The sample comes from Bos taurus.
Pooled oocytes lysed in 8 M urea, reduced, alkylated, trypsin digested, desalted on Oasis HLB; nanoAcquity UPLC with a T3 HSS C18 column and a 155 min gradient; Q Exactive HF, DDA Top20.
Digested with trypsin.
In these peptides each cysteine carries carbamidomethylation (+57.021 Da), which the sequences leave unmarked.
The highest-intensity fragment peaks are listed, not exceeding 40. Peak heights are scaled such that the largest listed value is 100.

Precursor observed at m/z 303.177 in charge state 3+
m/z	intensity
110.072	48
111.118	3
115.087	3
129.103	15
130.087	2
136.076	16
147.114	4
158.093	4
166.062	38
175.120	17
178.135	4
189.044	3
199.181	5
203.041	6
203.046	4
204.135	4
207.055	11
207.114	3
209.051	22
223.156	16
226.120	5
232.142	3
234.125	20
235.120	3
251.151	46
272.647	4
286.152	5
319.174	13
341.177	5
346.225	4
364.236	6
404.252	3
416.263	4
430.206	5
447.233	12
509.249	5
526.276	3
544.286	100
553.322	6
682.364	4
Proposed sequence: LIHPQSGR, 99%
Elemental formula: C39H66N14O11; Share of listed intensity explained: 62%; Bond coverage: 6 of 7; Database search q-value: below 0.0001; Organism: Bos taurus
Annotated peaks: imm(H) = 110.07; y1-NH3 = 158.09; y1 = 175.12; a2 = 199.18; IH-CO internal = 223.16; PQ internal = 226.12; y2 = 232.14; HP internal = 235.12; IH internal = 251.15; y5^2 = 272.65; y3 = 319.17; y6^2 = 341.18; b3-H2O = 346.23; b3 = 364.24; y4-NH3 = 430.21; y4 = 447.23; y5-H2O = 526.28; y5 = 544.29